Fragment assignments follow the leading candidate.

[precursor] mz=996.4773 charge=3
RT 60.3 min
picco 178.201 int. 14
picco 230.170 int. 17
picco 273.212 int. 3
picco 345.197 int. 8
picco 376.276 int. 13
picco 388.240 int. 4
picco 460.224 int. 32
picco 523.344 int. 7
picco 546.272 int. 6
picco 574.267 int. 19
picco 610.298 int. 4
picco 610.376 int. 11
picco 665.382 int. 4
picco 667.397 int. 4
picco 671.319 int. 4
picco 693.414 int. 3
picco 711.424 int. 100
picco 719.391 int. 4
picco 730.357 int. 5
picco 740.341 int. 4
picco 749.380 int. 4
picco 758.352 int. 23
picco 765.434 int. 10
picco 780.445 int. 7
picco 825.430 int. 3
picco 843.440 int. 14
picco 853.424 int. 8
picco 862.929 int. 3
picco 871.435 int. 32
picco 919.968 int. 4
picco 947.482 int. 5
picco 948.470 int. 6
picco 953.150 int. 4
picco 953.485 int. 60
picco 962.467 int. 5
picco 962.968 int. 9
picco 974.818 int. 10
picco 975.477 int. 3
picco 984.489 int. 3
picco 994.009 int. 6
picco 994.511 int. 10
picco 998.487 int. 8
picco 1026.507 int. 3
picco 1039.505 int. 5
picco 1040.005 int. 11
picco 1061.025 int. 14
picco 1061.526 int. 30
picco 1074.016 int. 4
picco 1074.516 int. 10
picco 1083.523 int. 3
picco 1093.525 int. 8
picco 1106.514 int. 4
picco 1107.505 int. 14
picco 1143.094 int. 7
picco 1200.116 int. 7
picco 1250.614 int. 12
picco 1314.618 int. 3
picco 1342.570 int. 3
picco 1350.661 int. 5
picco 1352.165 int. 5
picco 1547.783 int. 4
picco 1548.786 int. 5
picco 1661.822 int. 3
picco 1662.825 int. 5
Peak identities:
376.276,y1
523.344,y2
610.376,y3
711.424,y4
345.197,b1
460.224,b2
574.267,b3
671.319,b4
758.352,b5
871.435,b6
749.380,b11 2+
962.467,b15 2+
693.414,y4-H2O
740.341,b5-H2O
853.424,b6-H2O
546.272,a3
730.357,a5
843.440,a6
230.170,tag ion
962.968,b15 2+ 13C
Shortlist:
1. [TMT6plex]-DDNPSLPPFERPEAEAMC[Trioxidation]TSFK[TMT6plex] - 85%
Molecular formula: C123[13C]8H201N29[15N]2O44S2
Precursor mass error: +0.2 ppm
Intensity explained: 48%
Backbone bonds with an ion: 12 of 21
Source protein: Albumin (Alb, P07724)
Organism: Mus musculus
Precursor neutral mass: 2986.410 Da

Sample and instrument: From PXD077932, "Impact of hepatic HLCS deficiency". In terms of species, the sample is from Mus musculus. Sample conditions: run type: fraction series; material: liver; genotype: Hlcs floxed; time: 24 h fasted; tmt mix: eGFP-injected control and iCre-injected Hlcs liver knockout; fraction: 17. Protein digestion was performed with trypsin. Instrument: Orbitrap Fusion Lumos; fragmentation: HCD.